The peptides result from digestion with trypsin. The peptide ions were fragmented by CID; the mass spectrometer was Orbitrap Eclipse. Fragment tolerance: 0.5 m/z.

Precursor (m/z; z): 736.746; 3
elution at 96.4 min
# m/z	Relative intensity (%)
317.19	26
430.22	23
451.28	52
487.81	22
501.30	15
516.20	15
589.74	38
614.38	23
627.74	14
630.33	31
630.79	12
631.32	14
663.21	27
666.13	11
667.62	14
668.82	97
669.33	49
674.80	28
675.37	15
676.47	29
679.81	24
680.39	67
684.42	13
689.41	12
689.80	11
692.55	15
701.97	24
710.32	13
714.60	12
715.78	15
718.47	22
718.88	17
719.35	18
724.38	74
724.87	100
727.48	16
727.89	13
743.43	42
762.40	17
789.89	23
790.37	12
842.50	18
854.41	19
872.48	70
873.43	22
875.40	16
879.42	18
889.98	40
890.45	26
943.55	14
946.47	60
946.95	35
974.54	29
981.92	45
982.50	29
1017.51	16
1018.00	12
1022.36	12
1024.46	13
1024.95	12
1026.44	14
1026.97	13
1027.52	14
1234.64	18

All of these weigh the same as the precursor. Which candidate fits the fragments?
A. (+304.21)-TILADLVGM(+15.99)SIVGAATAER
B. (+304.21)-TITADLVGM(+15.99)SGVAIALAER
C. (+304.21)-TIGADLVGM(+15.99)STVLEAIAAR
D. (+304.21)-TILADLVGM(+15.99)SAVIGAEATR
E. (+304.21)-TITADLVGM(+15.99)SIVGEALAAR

C, peptide (+304.21)-TIGADLVGM(+15.99)STVLEAIAAR.

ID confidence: almost certain, 99%
Fragment assignments:
317.19  y3
430.22  y4
501.30  y5
630.33  y6
743.43  y7
842.50  y8
943.55  y9
1234.64  y12
667.62  y13²⁺
762.40  b5
875.40  b6
974.54  b7
789.89  b13²⁺
854.41  b14²⁺
889.98  b15²⁺
946.47  b16²⁺
981.92  b17²⁺
1017.51  b18²⁺
674.80  b11-H2O²⁺
589.74  b9²⁺ or y11²⁺
724.38  y14²⁺ or b12-H2O²⁺